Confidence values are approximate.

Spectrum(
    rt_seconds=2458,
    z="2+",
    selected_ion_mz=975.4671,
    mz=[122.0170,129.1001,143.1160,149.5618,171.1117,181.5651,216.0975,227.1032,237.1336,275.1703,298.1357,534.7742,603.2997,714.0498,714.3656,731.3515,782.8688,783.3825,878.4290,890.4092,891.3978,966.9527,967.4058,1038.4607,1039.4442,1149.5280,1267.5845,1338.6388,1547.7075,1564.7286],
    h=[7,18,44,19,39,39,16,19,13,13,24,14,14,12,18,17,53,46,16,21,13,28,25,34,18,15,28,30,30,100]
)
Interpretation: AVSQPEATKC(+57.02)FQWQRN
Assignment confidence: confident, 99%
Matched intensity: 64%
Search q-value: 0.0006
Protein match: Lactotransferrin (LTF, P02788)
Protein positions: 29-44
Species: Homo sapiens
Measured neutral mass: 1948.920 Da
Order taken from the database: A1-V2, S3-Q4, P5-E6, T8-K9, W13-N16
Ion assignments:
1564.7286 y12
782.8688 y12(2+)
143.1160 a2
171.1117 b2
1038.4607 y7
1547.7075 y12-NH3
1338.6388 y10
966.9527 p-NH3(2+)
1267.5845 y9
890.4092 y14(2+)
227.1032 internal-PE
731.3515 y5
878.4290 y6
216.0975 internal-SQ
1149.5280 y8-NH3
603.2997 y4

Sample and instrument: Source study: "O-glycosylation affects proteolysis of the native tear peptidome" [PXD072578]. The sample analysed here came from Homo sapiens. Sample conditions: material: tear fluid; extract: endogenous peptides (10 kDa filtrate). Enzyme: none (no digestion step). Fragmentation by HCD; spectra measured on Orbitrap Eclipse.